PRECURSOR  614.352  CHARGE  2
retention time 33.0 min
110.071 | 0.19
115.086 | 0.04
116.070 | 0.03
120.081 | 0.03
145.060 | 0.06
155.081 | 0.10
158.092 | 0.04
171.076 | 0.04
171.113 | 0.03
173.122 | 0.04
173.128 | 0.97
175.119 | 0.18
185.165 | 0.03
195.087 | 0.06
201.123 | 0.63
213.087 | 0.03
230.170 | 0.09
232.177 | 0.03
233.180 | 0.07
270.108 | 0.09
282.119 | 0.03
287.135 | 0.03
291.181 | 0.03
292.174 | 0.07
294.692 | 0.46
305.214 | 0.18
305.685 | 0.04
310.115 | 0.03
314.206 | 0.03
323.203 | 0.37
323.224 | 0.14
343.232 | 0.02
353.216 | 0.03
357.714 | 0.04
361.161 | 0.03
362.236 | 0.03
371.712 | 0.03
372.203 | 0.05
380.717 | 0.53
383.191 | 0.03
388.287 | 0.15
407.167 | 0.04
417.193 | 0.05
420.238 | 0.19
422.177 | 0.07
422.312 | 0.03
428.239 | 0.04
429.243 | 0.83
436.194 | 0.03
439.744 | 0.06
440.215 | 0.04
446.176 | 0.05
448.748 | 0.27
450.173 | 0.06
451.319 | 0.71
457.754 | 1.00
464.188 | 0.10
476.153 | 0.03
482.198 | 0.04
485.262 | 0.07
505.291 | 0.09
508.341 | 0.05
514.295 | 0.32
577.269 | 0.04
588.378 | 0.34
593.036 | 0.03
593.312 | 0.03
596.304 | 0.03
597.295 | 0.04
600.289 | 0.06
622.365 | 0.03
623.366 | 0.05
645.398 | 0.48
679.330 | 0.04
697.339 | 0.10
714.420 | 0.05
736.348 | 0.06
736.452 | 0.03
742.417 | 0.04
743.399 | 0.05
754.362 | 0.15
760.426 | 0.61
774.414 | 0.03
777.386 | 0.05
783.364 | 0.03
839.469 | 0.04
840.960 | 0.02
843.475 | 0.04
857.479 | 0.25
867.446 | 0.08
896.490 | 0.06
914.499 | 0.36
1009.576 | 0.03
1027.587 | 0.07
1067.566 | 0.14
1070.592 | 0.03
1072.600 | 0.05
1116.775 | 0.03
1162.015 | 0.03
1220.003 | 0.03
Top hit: TVIGPDGHK(tmtpro)
Match probability: 0.99
Molecular formula: C48[13C]7H91N13[15N]2O16
Theoretical neutral mass: 1226.6944 Da
Bonds covered: 7 of 8
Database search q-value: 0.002
Source protein: Fibrinogen alpha chain (FGA, P02671)
Residues: 468-476
Protein's organism: Homo sapiens
Stretches of unproven order: T1-V2
Fragment matches: 110.07 = imm(H) | 155.08 = GP internal | 171.11 = IG internal | 173.13 = a_2 | 195.09 = GH internal | 201.12 = b_2 | 213.09 = PD internal | 270.11 = GPD internal | 305.21 = whole tag | 310.12 = DGH internal | 314.21 = b_3 | 353.22 = b_4-H2O | 371.71 = y_4-H2O^2 | 372.20 = y_4-NH3^2 | 380.72 = y_4^2 | 383.19 = IGPD internal | 407.17 = PDGH internal | 420.24 = y_5-H2O^2 | 429.24 = y_5^2 | 448.75 = y_6-H2O^2 | 451.32 = y_1 | 457.75 = y_6^2 | 505.29 = y_7-H2O^2 | 514.30 = y_7^2 | 588.38 = y_2 | 645.40 = y_3 | 742.42 = y_4-H2O | 743.40 = y_4-NH3 | 760.43 = y_4 | 777.39 = b_8 | 839.47 = y_5-H2O | 857.48 = y_5 | 896.49 = y_6-H2O | 914.50 = y_6 | 1009.58 = y_7-H2O | 1027.59 = y_7

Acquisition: Sample origin: Homo sapiens. Digested with trypsin. The spectra come from Orbitrap Exploris 480, and fragmentation was by HCD.